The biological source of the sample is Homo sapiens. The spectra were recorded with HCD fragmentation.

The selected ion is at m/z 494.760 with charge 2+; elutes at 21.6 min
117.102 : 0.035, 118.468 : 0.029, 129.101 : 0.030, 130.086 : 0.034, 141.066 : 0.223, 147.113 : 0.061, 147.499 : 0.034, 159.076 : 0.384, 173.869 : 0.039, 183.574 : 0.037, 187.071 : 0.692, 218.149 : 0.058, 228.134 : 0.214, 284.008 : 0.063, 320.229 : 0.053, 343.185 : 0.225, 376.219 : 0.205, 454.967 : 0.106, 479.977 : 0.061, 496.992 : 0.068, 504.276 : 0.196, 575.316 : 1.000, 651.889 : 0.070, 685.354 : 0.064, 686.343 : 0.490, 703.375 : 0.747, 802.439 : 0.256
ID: GEVQAQSAAK (prob. 90%)
Share of listed intensity explained: 84%
Bond coverage: 7 of 9
Protein match: Lymphocyte-specific protein 1 (LSP1, P33241)
Species: Homo sapiens
Measured neutral mass: 987.505 Da
Ion assignments: 129.101 y1-18, 130.086 y1-17, 147.113 y1, 159.076 a2, 187.071 b2, 218.149 y2, 228.134 int. VQ, 343.185 y7-18^2+, 376.219 y4, 504.276 y5, 575.316 y6, 686.343 y7-17, 703.375 y7, 802.439 y8